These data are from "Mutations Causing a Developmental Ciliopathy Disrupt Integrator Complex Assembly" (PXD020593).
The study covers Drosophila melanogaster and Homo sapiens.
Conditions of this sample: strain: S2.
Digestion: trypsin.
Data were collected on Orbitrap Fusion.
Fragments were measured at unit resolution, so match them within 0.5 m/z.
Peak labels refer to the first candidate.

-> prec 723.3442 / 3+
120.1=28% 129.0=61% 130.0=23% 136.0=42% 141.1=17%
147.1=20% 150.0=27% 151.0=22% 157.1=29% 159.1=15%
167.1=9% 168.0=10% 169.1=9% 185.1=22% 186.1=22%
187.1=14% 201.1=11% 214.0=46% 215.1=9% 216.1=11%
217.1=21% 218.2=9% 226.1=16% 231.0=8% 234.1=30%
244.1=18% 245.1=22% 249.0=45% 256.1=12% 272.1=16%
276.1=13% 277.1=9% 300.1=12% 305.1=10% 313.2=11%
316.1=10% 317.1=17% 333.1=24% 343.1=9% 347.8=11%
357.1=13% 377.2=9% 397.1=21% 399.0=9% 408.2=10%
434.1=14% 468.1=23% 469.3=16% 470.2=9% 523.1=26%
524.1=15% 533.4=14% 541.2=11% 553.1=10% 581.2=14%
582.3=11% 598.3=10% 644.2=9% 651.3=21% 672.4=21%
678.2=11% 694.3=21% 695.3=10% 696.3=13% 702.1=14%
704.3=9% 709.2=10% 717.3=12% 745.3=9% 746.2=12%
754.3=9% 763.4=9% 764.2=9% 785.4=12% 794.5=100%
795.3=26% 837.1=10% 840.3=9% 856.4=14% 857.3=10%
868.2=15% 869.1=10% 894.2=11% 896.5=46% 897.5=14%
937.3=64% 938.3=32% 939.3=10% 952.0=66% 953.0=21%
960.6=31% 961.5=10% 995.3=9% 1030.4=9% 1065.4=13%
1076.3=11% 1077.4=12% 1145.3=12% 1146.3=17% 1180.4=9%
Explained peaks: imm. F 120.1, y1-H2O 129.0, imm. Y 136.0, y1 147.1, b2-H2O 231.0, y2 234.1, b2 249.0, b3 377.2, y3 397.1, b4 434.1, y4 468.1, y9++ 533.4, y5 or b5 581.2, y11++ 672.4, b6 678.2, y6 709.2, y13++ or b13++ 794.5, y7 840.3, y15++ 896.5, y8 937.3, y8 13C 938.3, y16++ 960.6, y9 1065.4, y10 1180.4
Proposed peptides:
1) TM[Oxidation]QGFPFYDKPMQIAYSK - 99%
Modified residues: oxidation on M2; Formula: C100H146N22O28S2; Calculated monoisotopic mass: 2167.0118 Da; Mass error: -0.5 ppm; Matched intensity: 37%; Backbone bonds with an ion: 14 of 17; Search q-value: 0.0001; From protein: U1 small nuclear ribonucleoprotein A (snf, P43332); Residues: 68-85; Taxon: Drosophila melanogaster; Precursor neutral mass: 2167.011 Da; Order not fixed by the main ion series: T1-M2, F5-P6, Q13-I14